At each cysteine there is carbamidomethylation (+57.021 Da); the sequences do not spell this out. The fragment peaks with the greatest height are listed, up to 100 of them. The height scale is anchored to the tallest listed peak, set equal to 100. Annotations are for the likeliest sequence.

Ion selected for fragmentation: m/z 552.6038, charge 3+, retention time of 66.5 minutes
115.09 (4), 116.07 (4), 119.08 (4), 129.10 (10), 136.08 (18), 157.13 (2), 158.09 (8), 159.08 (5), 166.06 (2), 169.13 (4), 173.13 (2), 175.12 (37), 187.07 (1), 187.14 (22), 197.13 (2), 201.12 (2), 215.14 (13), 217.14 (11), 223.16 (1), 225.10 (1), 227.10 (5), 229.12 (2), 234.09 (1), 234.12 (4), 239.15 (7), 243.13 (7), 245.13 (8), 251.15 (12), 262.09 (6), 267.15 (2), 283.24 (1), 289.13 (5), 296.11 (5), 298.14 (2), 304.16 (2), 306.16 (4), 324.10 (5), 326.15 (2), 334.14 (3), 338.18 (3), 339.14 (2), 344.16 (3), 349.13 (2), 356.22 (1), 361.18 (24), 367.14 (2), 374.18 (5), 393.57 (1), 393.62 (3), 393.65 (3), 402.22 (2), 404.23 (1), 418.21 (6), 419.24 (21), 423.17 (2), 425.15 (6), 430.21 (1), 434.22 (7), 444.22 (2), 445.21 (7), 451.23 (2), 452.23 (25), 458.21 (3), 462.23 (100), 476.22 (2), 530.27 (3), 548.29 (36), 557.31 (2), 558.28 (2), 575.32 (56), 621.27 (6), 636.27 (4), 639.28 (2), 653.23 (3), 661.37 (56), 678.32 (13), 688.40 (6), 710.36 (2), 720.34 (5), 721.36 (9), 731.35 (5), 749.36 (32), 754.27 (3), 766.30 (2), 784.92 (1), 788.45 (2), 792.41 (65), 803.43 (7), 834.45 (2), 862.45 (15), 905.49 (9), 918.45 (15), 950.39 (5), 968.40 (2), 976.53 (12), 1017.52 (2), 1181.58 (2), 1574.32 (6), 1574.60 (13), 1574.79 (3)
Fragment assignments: y1+ = 175.12; y2+ = 304.16; y3+ = 361.18; y4+ = 462.23; y5+ = 575.32; y6+ = 688.40; y7+ = 803.43; y7++ = 402.22; y8+ = 918.45; y9+ = 1017.52; b2+ = 215.14; b4+ = 476.22; b5+ = 639.28; b8+ = 968.40; y1-NH3+ = 158.09; y3-NH3+ = 344.16; y4-H2O+ = 444.22; y4-NH3+ = 445.21; y5-H2O+ = 557.31; y5-NH3+ = 558.28; b2-H2O+ = 197.13; b4-H2O+ = 458.21; b5-H2O+ = 621.27; b6-H2O+ = 720.34; b8-H2O+ = 950.39; a2+ = 187.14; int. TG = 159.08; int. GE = 187.07; int. DL-CO = 201.12; int. DL = 229.12; int. TC-CO = 234.09; int. TC = 262.09; int. CY-CO = 296.11; int. CY = 324.10; int. CYV = 423.17; int. TCY = 425.15; Imm-Y = 136.08
Interpretation: TLTCYVDDLITGER, 99%
Modifications: only the fixed ones
Cleavages seen: 11 of 13
Order taken from the database: T1-L2, T3-C4
Likely interfering peptide: IHSNPEAIMLELMR/3 at m/z 551.95, with b2+ = 251.15; y2+ = 306.16; b3+ = 338.18; y3+ = 419.24; b4+ = 452.23; y4+ = 548.29; y5+ = 661.37; b6+ = 678.32; b7+ = 749.36; y6+ = 792.41; b8+ = 862.45; y7+ = 905.49; y8+ = 976.53

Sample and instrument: Taxon: Schistosoma mansoni. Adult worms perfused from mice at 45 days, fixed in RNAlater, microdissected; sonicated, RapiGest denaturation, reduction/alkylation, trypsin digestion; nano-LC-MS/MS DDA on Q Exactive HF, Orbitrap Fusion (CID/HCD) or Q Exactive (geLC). Conditions of this sample: material: esophageal fragment; time: adult, 45 days after mouse infection. The digest was prepared with trypsin.